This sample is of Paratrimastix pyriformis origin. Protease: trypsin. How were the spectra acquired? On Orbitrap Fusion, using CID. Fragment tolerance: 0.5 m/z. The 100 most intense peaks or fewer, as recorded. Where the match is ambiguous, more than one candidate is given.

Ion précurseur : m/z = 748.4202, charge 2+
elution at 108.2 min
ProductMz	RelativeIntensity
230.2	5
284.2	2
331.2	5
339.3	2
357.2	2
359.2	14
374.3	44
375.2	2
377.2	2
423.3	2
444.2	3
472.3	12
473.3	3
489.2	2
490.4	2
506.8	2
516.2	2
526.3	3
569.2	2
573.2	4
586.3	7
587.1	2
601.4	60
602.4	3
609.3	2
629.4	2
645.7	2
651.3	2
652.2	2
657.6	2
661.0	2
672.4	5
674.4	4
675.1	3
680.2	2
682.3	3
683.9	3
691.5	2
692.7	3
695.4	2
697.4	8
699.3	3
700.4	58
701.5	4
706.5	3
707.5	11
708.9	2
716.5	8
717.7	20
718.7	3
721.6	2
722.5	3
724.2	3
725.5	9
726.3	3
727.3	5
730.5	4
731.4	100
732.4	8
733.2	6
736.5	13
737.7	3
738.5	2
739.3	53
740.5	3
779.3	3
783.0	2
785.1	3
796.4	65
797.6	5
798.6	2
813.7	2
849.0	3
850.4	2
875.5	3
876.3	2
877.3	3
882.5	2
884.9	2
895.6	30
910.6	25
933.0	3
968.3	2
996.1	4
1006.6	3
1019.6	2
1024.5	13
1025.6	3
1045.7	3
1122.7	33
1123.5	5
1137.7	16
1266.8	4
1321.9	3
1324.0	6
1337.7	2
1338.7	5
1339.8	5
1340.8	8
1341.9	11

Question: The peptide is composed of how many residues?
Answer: Peptide length = 12 residues.

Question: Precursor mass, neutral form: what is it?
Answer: It is 1494.826 Da, since (m/z − 1.00728) × 2 gives that value.

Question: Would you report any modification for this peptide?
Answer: Yes, it carries a TMT 6/10/11-plex tag on the N-terminus.

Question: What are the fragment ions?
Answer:
374.3,y4
586.3,y6 +PD
796.4,y8 +PL
895.6,y9 +V
1024.5,y10 +E
1137.7,y11 +L
359.2,b1 +[+229.1629]-E
472.3,b2 +L
601.4,b3 +E
700.4,b4 +V
910.6,b6 +PL
1122.7,b8 +PD
1321.9,b11 +AAG
357.2,y4-NH3
1006.6,y10-H2O
331.2,a1
444.2,a2
672.4,a4
739.3,p-H2O++
375.2,y4 isotope
473.3,b2 isotope
587.1,y6 isotope
602.4,b3 isotope
701.5,b4 isotope
1025.6,y10 isotope
1123.5,b8 isotope

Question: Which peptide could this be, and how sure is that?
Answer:
1) [+229.1629]-ELEVPLPDAAGR | almost certain, 99%

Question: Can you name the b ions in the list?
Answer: b1, b2, b3, b4, b6, b8 and b11.